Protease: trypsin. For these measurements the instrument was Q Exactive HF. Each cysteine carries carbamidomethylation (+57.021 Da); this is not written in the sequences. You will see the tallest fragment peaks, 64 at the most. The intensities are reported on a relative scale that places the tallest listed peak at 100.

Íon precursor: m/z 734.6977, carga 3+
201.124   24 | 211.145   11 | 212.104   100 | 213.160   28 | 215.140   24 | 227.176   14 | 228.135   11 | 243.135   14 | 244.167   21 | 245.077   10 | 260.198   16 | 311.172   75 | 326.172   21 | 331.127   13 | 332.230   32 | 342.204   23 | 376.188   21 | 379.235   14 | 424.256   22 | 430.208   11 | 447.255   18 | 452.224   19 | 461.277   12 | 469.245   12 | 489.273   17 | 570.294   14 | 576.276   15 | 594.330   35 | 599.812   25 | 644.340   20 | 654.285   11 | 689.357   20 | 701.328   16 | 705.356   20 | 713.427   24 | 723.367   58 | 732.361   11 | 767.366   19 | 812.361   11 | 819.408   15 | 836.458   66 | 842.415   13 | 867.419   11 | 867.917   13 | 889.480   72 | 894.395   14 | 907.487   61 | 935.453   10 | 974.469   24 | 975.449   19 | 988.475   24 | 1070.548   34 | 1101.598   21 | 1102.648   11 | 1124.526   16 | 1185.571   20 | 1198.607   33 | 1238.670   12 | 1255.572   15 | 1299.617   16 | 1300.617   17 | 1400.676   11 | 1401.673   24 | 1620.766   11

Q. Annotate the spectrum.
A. 332.23 y3; 447.26 y4; 594.33 y5; 723.37 y6; 836.46 y7; 907.49 y8; 1070.55 y9; 1185.57 y10; 1299.62 y11; 1400.68 y12; 1620.77 y14; 867.42 y15(2+); 469.25 b5; 705.36 y6-H2O; 889.48 y8-H2O; 228.14 a3; 311.17 internal-PNV; 331.13 internal-TND; 424.26 internal-PNVI; 644.34 internal-PNVIGY; 867.92 y15(2+)+i; 1300.62 y11+i

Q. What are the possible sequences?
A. SAPNVIGYTNDYALEFDGKK, secure, 99%